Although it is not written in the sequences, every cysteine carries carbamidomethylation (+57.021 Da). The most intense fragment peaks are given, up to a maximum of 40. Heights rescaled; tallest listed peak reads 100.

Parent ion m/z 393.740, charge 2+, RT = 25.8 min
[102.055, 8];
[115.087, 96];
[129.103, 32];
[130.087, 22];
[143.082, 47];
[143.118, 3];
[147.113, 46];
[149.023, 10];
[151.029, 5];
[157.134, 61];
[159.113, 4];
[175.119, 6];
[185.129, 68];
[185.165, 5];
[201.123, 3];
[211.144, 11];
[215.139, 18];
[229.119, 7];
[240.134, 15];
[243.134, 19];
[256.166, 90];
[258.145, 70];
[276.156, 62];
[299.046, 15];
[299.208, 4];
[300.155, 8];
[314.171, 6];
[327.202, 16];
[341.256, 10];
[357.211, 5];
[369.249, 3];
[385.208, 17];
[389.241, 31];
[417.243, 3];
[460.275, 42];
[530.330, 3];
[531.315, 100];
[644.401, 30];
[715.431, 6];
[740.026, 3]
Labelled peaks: y5 = 531.32 | a2 = 115.09 | b3 = 256.17 | y2-H2O = 258.15 | int. AI = 185.13 | y2 = 276.16 | int. AI-CO = 157.13 | b2 = 143.08 | y1 = 147.11 | y4 = 460.28 | y1-H2O = 129.10 | y3 = 389.24 | y6 = 644.40 | y1-NH3 = 130.09 | int. IE = 243.13 | int. IE-CO = 215.14 | int. AAIE = 385.21 | b4 = 327.20 | imm(E) = 102.06 | y7 = 715.43 | int. AIE = 314.17 | a4 = 299.21 | int. IAAI = 369.25
Matches:
#1 AAIAAIEK (very high, 99%)
Molecular formula: C35H63N9O11; Calculated monoisotopic mass: 785.4647 Da; Share of listed intensity explained: 88%; Cleavages seen: 7 of 7; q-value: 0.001; Measured neutral mass: 785.465 Da

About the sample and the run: Experimental condition: organism: Treponema pedis; material: cell pellet. Proteins were digested with trypsin. Instrument of acquisition: Q Exactive.